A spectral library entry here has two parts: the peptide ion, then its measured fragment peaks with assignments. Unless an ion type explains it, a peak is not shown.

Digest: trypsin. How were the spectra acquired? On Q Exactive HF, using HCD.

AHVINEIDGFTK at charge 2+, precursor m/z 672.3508
101.11	1	immonium K
102.06	1	immonium E
110.07	15	immonium H
120.08	11	immonium F
129.10	7	y1-H2O
130.09	4	y1-NH3
147.11	10	y1
181.11	19	a2
185.17	2	internal-VI-CO
209.10	100	b2
209.14	6	internal-HV-CO
213.16	1	internal-VI
216.10	2	internal-NE-CO
228.13	3	internal-IN
230.15	3	y2-H2O
237.13	4	internal-HV
244.09	3	internal-NE
248.16	11	y2
280.18	2	a3
290.16	2	b3-H2O
308.17	42	b3
357.18	4	internal-INE
393.26	2	a4
395.23	3	y3
421.26	3	b4
452.25	13	y4
456.24	2	internal-VINE
535.30	1	b5
567.28	7	y5
628.32	2	y11-NH3²⁺
636.83	8	y11²⁺
664.34	4	b6
680.36	4	y6
809.40	4	y7
923.44	13	y8
949.47	1	b9
1036.53	22	y9
1135.60	19	y10
Reliability: 0.99

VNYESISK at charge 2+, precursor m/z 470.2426
102.06	24	immonium E
129.10	70	y1-H2O
130.09	46	y1-NH3
136.08	94	immonium Y
147.11	87	y1
173.13	30	internal-SI-CO
183.11	20	internal-SI-H2O
197.09	67	b2-NH3
201.12	17	internal-SI
214.12	59	b2
234.14	100	y2
250.12	24	internal-NY-CO
265.12	12	internal-YE-CO
278.11	27	internal-NY
293.11	23	internal-YE
347.23	15	y3
362.13	19	internal-YES-H2O
380.14	31	internal-YES
434.26	66	y4
563.30	41	y5
726.37	89	y6
823.38	46	y7-NH3
840.41	80	y7
Reliability: 0.99

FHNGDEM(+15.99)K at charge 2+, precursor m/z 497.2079
102.06	4	immonium E
110.07	82	immonium H
120.08	45	immonium F
129.10	63	y1-H2O
130.09	24	y1-NH3
147.11	28	y1
230.15	18	y2-CH4SO
257.14	37	a2
276.14	4	y2-H2O
285.13	100	b2
287.10	5	internal-NGD
294.15	14	y2
302.10	4	internal-GDE
359.19	4	y3-CH4SO
381.17	4	b3-H2O
391.67	26	y7-CH4SO²⁺
399.18	5	b3
405.18	6	y3-H2O
415.17	7	y7-NH3²⁺
416.14	5	internal-NGDE
423.19	4	y3
423.68	34	y7²⁺
456.20	5	b4
465.21	11	precursor-CH4SO²⁺
531.24	13	y5-CH4SO
553.21	6	b5-H2O
571.22	6	b5
595.24	6	y5
645.28	41	y6-CH4SO
692.26	5	y6-NH3
700.26	9	b6
709.28	27	y6
Reliability: 0.99

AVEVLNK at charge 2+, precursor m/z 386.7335
101.11	1	immonium K
102.06	3	immonium E
129.10	26	y1-H2O
130.09	11	y1-NH3
143.12	100	a2
147.11	20	y1
171.11	24	b2
185.17	2	internal-VL-CO
201.12	12	internal-VE-CO
211.11	3	internal-VE-H2O
213.16	2	internal-VL
228.13	4	internal-LN
229.12	17	internal-VE
243.15	2	y2-H2O
244.13	8	y2-NH3
261.16	29	y2
300.15	3	b3
324.19	3	internal-EVL-H2O
328.19	1	internal-VEV
342.20	3	internal-EVL
357.21	3	y3-NH3
374.24	15	y3
473.31	10	y4
584.34	7	y5-H2O
602.35	24	y5
701.42	2	y6
Reliability: 0.99